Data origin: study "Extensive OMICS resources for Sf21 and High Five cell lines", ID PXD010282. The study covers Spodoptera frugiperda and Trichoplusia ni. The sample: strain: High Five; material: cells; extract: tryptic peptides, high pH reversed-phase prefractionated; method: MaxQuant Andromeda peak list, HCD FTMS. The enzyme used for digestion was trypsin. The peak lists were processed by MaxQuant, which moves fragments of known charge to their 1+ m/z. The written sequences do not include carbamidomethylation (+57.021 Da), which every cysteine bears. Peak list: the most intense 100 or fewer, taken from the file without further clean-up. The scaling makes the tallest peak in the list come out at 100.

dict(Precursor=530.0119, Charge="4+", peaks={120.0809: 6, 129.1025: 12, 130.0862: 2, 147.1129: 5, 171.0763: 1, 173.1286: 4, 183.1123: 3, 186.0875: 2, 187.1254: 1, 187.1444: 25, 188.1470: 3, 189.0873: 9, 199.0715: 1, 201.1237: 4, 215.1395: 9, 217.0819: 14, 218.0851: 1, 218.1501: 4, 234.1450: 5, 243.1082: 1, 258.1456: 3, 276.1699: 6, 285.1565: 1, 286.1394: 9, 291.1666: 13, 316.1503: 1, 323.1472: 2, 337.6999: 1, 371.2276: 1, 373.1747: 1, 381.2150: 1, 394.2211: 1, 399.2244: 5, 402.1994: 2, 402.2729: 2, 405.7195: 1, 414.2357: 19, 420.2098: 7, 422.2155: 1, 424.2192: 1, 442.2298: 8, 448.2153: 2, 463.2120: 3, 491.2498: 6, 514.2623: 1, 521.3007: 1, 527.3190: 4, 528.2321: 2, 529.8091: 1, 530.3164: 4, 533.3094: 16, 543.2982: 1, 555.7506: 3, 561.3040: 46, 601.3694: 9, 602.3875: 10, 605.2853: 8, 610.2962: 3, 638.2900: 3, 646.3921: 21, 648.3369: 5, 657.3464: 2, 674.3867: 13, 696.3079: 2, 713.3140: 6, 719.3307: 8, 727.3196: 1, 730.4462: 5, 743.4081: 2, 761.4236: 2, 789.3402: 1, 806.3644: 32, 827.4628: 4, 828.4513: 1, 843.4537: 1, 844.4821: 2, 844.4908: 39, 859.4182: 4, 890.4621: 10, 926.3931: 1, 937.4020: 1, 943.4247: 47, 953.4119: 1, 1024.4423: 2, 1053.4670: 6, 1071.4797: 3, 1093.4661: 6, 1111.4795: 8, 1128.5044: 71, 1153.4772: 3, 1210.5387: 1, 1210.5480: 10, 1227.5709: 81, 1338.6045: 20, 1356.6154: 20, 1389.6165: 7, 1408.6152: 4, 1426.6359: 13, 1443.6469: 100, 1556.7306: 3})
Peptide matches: {"FKN[Deamidated]GLISEVGQHSNNAEGSK": 0.95}
Modified residues: deamidation on N3 | Theoretical neutral mass: 2116.0185 Da | Mass error: -0.0 ppm | Explained intensity: 76% | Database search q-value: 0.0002 | Protein: protein-serine/threonine phosphatase (LOC113505975, A0A7E5WWV2) | Protein positions: 627-646 | Taxon: Trichoplusia ni | Precursor neutral mass: 2116.018 Da
Identified fragments:
mz,ion
147.1129,y(1) +K
234.1450,y(2) +S
291.1666,y(3) +G
420.2098,y(4) +E
491.2498,y(5) +A
605.2853,y(6) +N
719.3307,y(7) +N
806.3644,y(8) +S
943.4247,y(9) +H
1071.4797,y(10) +Q
1128.5044,y(11) +G
1227.5709,y(12) +V
1356.6154,y(13) +E
1443.6469,y(14) +S
1556.7306,y(15) +I
276.1699,b(2) +FK
448.2153,b(4) +N[Deamidated]G
561.3040,b(5) +L
674.3867,b(6) +I
337.6999,b(6)++
761.4236,b(7) +S
381.2150,b(7)++
890.4621,b(8) +E
129.1025,y(1)-H2O
130.0862,y(1)-NH3
402.1994,y(4)-H2O
789.3402,y(8)-NH3
926.3931,y(9)-NH3
463.2120,y(9)-H2O++
1053.4670,y(10)-H2O
1111.4795,y(11)-NH3
555.7506,y(11)-H2O++
1210.5480,y(12)-NH3
1338.6045,y(13)-H2O
543.2982,b(5)-H2O
743.4081,b(7)-H2O
533.3094,a(5)
646.3921,a(6)
173.1286,internal IS-CO
183.1123,internal IS-H2O
186.0875,internal GQ
189.0873,internal SE-CO
199.0715,internal SE-H2O
201.1237,internal IS
217.0819,internal SE
285.1565,internal VGQ
286.1394,internal N[Deamidated]GL
316.1503,internal SEV
323.1472,internal GQH
371.2276,internal GLIS
373.1747,internal SEVG
399.2244,internal N[Deamidated]GLI
414.2357,internal KN[Deamidated]GL
422.2155,internal VGQH
120.0809,imm. F
218.0851,internal SE 13C